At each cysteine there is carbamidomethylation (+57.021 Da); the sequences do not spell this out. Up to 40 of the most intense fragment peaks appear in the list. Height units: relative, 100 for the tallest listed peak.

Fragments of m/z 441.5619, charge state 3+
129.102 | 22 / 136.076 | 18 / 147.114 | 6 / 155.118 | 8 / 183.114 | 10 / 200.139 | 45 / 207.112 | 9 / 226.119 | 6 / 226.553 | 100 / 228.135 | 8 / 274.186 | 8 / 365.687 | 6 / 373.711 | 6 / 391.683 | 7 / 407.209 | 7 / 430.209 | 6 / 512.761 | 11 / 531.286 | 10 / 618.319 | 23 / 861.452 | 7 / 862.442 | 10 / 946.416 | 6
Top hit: NLAYDKSQEVR - firm, 99%
Calculated monoisotopic mass: 1321.6626 Da
Bonds covered: 7 of 10
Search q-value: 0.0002
Taxon: Fervidobacterium gondwanense
Observed mass: 1321.664 Da
Annotation: 200.139 is a2 | 618.319 is y5 | 136.076 is Y immonium | 512.761 is y8^2 | 531.286 is y4 | 228.135 is b2 | 274.186 is y2 | 861.452 is y7 | 373.711 is y6^2

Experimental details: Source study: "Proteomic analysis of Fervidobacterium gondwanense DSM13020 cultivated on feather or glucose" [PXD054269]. Biological source: Fervidobacterium gondwanense DSM 13020. Digested with trypsin. Instrument = Orbitrap Exploris 480.